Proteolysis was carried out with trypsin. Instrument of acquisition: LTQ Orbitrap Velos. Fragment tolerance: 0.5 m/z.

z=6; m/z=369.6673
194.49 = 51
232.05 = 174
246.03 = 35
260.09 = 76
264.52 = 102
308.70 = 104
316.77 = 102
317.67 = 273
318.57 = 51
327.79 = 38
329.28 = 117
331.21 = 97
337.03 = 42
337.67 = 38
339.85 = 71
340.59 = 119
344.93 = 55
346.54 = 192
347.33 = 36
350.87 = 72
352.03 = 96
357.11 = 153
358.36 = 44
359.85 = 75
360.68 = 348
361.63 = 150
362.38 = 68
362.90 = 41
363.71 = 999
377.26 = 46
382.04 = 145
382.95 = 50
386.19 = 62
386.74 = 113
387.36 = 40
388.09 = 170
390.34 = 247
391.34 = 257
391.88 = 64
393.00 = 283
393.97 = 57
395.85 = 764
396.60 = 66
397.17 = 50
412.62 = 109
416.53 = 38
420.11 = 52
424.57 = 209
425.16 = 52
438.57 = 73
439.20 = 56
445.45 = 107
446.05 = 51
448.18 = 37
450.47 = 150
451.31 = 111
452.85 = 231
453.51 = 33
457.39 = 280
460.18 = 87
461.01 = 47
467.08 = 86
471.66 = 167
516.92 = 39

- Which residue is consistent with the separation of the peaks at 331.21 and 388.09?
  Gap of 56.88 observed, consistent with residue mass 57.02 for glycine (G).

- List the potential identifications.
  HEDHDHEHGSLGAHEHGVGR, very strong

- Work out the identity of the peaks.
  232.05 = y2, 317.67 = b5^2, 331.21 = y3, 382.04 = b3, 382.95 = b3 iso1, 388.09 = y4

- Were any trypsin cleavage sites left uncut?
  There are none.

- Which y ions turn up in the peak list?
  y2, y3 and y4.

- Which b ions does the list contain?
  b3 and b5.

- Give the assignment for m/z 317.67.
  m/z 317.67 represents b5^2, namely the first 5 residues (HEDHD), charge 2+.